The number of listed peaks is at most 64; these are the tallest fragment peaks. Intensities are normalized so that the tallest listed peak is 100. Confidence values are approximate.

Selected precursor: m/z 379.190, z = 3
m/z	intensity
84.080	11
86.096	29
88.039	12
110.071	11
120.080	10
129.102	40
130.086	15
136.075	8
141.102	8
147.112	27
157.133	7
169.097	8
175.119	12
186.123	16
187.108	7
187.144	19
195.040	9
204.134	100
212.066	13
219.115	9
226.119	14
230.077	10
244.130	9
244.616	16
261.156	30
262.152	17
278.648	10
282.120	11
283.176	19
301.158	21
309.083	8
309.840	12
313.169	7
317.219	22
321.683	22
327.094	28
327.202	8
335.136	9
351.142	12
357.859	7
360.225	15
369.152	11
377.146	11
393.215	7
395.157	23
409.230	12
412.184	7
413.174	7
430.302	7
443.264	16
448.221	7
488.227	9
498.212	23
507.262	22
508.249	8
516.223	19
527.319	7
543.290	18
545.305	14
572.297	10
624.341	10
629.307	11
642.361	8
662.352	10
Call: SGHSFIM[+15.9949]VNK - confident, 99%
Molecular formula: C49H78N14O15S; Bond coverage: 7 of 9; Specificity: one end was not made by the enzyme
Explained peaks: imm K-NH3 = 84.080, imm L/I = 86.096, imm H = 110.071, imm F = 120.080, y1-H2O = 129.102, y1-NH3 = 130.086, y1 = 147.112, y2-NH3 = 244.130, y2 = 261.156, b3 = 282.120, b4-H2O = 351.142, precursor-CH4SO 3+ = 357.859, y3 = 360.225, b4 = 369.152, y4-CH4SO = 443.264, a5 = 488.227, b5-H2O = 498.212, y4 = 507.262, b5 = 516.223, b6 = 629.307

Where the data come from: Sample conditions: organism: Saccharomyces cerevisiae. Protein digestion was performed with trypsin. The spectra were recorded with HCD fragmentation.